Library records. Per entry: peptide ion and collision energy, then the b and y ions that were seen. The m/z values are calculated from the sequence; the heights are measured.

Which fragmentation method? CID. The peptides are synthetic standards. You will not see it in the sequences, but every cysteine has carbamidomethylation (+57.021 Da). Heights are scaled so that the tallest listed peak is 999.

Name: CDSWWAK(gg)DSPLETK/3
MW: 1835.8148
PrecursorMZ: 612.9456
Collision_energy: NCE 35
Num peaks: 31
245.647 30 y4^2
248.160 240 y2
276.065 100 b2
294.174 60 y5^2
337.690 20 y6^2
363.097 90 b3
377.203 70 y3
395.203 30 y7^2
490.287 110 y4
516.272 899 y8^2
524.719 170 b7^2
549.176 140 b4
551.791 779 y9^2
582.232 360 b8^2
587.340 909 y5
625.748 100 b9^2
644.830 420 y10^2
674.372 480 y6
730.817 60 b11^2
735.255 280 b5
737.870 380 y11^2
781.386 539 y12^2
789.399 999 y7
795.338 260 b12^2
806.293 440 b6
838.899 160 y13^2
845.862 160 b13^2
1031.537 60 y8
1048.431 20 b7
1102.574 30 y9
1250.490 10 b9

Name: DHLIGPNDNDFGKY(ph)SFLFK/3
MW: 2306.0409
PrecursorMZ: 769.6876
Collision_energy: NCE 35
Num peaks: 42
253.093 170 b2
294.181 20 y2
317.171 10 b6^2
366.177 310 b3
407.265 20 y3
442.701 10 y6^2
479.261 110 b4
506.749 10 y7^2
535.260 30 y8^2
536.283 70 b5
546.241 30 b10^2
554.334 10 y4
608.794 170 y9^2
619.775 390 b11^2
633.336 10 b6
641.366 40 y5
648.286 30 b12^2
666.307 30 y10^2
712.334 60 b13^2
723.329 150 y11^2
747.378 110 b7
780.842 10 y12^2
833.849 20 b14^2
837.864 50 y13^2
862.405 40 b8
877.365 20 b15^2
884.395 30 y6
886.390 220 y14^2
914.901 999 y15^2
950.899 20 b16^2
971.443 759 y16^2
976.448 30 b9
1007.441 40 b17^2
1012.490 20 y7
1027.985 519 y17^2
1069.512 20 y8
1080.975 40 b18^2
1091.475 50 b10
1096.514 10 y18^2
1216.580 30 y9
1238.544 60 b11
1445.650 10 y11

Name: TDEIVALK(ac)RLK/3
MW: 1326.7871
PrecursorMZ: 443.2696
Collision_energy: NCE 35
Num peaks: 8
217.082 110 b2
346.124 30 b3
385.766 40 y6^2
435.300 190 y7^2
459.209 10 b4
491.842 200 y8^2
556.364 999 y9^2
613.877 310 y10^2

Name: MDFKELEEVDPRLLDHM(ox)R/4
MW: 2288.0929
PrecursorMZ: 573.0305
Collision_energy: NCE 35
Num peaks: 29
230.110 10 y3^2
247.075 40 b2
326.144 10 b5^2
344.166 10 y5^2
351.859 130 y8^3
394.143 10 b3
423.224 20 y10^3
447.207 20 b7^2
459.213 50 y3
466.238 10 y11^3
511.729 130 b8^2
522.238 10 b4
527.285 999 y8^2
546.947 40 y13^3
561.263 80 b9^2
584.798 10 y9^2
610.970 20 b15^3
618.776 190 b10^2
632.660 20 y15^3
634.332 60 y10^2
681.682 160 y16^3
698.854 100 y11^2
720.025 350 y17^3
763.375 30 y12^2
764.365 50 b6
893.407 40 b7
915.951 20 b15^2
1022.450 50 b8
1236.545 20 b10